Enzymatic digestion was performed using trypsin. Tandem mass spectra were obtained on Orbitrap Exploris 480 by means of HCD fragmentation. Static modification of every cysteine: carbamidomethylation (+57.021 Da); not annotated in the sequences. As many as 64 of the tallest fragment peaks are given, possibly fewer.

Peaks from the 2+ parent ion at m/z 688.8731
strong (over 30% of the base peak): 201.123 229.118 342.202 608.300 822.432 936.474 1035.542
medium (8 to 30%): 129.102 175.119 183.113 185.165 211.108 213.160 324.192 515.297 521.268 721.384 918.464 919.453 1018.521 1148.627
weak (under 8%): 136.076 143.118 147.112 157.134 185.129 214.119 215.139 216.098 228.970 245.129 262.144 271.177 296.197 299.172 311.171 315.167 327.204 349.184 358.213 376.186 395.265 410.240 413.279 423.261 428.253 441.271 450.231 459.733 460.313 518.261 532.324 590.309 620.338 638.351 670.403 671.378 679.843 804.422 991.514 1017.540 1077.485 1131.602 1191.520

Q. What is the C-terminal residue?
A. R = arginine.

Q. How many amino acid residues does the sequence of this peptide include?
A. 13 residues long.

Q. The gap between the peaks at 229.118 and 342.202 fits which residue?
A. The interval measures 113.084 and matches leucine or isoleucine (L/I), residue mass 113.084.

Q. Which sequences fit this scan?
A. EVLVNTISATSSR
Confidence: 0.99

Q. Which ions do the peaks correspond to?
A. 936.474 (y9); 229.118 (b2); 608.300 (y6); 201.123 (a2); 1035.542 (y10); 342.202 (b3); 822.432 (y8); 721.384 (y7); 1148.627 (y11); 919.453 (y9-NH3); 175.119 (y1); 185.165 (VL-CO internal); 324.192 (b3-H2O); 918.464 (y9-H2O); 521.268 (y5); 211.108 (b2-H2O); 213.160 (VL internal); 1018.521 (y10-NH3); 450.231 (y4); 216.098 (NT internal); 349.184 (y3); 214.119 (VN internal); 1017.540 (y10-H2O); 1131.602 (y11-NH3); 459.733 (y9-H2O 2+); 315.167 (VNT internal); 327.204 (LVN internal); 441.271 (b4); 804.422 (y8-H2O); 215.139 (TI internal); 638.351 (b6-H2O); 423.261 (b4-H2O); 413.279 (a4); 428.253 (LVNT internal)

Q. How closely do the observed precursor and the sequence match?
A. theoretical_mz=688.8726; error=+0.7 ppm.

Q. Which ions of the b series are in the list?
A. b2, b3 and b4.